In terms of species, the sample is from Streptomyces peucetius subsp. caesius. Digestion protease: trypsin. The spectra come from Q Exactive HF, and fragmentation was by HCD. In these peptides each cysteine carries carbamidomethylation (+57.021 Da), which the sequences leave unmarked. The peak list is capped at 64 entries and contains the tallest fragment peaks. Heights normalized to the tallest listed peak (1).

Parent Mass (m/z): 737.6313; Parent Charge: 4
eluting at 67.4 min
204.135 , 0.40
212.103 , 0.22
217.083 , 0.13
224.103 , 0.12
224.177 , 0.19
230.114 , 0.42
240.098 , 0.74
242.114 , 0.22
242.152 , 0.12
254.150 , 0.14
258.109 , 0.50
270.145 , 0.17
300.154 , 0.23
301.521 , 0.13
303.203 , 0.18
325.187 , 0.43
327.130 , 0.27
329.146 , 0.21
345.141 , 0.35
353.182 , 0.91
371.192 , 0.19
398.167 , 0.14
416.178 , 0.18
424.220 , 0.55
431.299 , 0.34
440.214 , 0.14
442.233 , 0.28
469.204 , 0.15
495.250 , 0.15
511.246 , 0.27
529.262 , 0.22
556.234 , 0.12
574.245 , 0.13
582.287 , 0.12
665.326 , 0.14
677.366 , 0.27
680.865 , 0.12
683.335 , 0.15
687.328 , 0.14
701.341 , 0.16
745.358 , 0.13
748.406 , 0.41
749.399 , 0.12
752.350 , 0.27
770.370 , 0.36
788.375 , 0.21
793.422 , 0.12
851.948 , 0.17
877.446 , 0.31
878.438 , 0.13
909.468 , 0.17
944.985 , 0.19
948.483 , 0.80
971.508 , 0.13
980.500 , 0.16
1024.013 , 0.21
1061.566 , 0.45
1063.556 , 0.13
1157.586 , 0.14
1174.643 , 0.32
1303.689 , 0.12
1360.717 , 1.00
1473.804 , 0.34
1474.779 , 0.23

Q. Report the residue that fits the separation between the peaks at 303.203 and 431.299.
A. Measured gap 128.096 versus residue mass 128.095: a match to lysine (K).

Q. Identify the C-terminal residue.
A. K (lysine).

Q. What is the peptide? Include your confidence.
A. EQIASTASISAADTQIGELIAEAMDKVGK (99%)

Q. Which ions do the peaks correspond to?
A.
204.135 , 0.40 [y2]
212.103 , 0.22 [?]
217.083 , 0.13 [int(DT)]
224.103 , 0.12 [?]
224.177 , 0.19 [?]
230.114 , 0.42 [a2]
240.098 , 0.74 [b2-H2O]
242.114 , 0.22 [?]
242.152 , 0.12 [int(QI)]
254.150 , 0.14 [?]
258.109 , 0.50 [b2]
270.145 , 0.17 [?]
300.154 , 0.23 [int(IGE)]
301.521 , 0.13 [?]
303.203 , 0.18 [y3]
325.187 , 0.43 [?]
327.130 , 0.27 [int(DTQ-H2O)]
329.146 , 0.21 [?]
345.141 , 0.35 [int(DTQ)]
353.182 , 0.91 [b3-H2O]
371.192 , 0.19 [b3]
398.167 , 0.14 [?]
416.178 , 0.18 [int(ADTQ)]
424.220 , 0.55 [b4-H2O]
431.299 , 0.34 [y4]
440.214 , 0.14 [?]
442.233 , 0.28 [b4]
469.204 , 0.15 [?]
495.250 , 0.15 [?]
511.246 , 0.27 [b5-H2O]
529.262 , 0.22 [b5]
556.234 , 0.12 [?]
574.245 , 0.13 [?]
582.287 , 0.12 [?]
665.326 , 0.14 [?]
677.366 , 0.27 [y6]
680.865 , 0.12 [y13++]
683.335 , 0.15 [b7-H2O]
687.328 , 0.14 [?]
701.341 , 0.16 [b7]
745.358 , 0.13 [?]
748.406 , 0.41 [y7]
749.399 , 0.12 [?]
752.350 , 0.27 [?]
770.370 , 0.36 [b8-H2O]
788.375 , 0.21 [b8]
793.422 , 0.12 [?]
851.948 , 0.17 [y16++]
877.446 , 0.31 [y8]
878.438 , 0.13 [?]
909.468 , 0.17 [y17++]
944.985 , 0.19 [y18++]
948.483 , 0.80 [y9]
971.508 , 0.13 [y19-H2O++]
980.500 , 0.16 [y19++]
1024.013 , 0.21 [y20++]
1061.566 , 0.45 [y10]
1063.556 , 0.13 [?]
1157.586 , 0.14 [?]
1174.643 , 0.32 [y11]
1303.689 , 0.12 [y12]
1360.717 , 1.00 [y13]
1473.804 , 0.34 [y14]
1474.779 , 0.23 [?]

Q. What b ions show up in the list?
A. b2, b3, b4, b5, b7 and b8.